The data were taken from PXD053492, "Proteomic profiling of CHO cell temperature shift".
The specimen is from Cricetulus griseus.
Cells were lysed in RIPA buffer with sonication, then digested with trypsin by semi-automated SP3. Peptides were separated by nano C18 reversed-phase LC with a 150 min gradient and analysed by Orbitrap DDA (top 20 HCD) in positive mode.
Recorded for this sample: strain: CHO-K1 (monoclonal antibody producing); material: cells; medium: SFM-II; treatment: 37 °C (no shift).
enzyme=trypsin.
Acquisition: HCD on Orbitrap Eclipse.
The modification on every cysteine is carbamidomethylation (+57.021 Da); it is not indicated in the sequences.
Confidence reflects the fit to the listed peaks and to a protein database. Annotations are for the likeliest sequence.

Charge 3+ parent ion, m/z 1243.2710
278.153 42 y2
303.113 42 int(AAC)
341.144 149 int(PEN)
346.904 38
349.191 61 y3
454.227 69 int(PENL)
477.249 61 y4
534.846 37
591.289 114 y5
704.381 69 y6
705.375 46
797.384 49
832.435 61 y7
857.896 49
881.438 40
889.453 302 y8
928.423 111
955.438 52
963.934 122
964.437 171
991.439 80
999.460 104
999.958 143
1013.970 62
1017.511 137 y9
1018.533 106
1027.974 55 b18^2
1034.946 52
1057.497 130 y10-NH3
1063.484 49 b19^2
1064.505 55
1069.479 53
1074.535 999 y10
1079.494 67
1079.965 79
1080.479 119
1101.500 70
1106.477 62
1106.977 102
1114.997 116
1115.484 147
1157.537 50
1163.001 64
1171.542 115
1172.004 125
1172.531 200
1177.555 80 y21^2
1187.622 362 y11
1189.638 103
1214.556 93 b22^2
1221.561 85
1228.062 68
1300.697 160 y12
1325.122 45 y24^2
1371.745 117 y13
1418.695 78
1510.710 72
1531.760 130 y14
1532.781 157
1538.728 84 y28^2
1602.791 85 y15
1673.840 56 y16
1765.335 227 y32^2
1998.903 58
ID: VVPENLGLQEGTHELCYN[+0.9840]AACALIGQGQLNQAMK
Estimated confidence: favoured, 70%
Not ruled out: VVPENLGLQ[+0.9840]EGTHELCYNAACALIGQGQLNQAMK (outside chance, 10%); none of these (outside chance, 20%)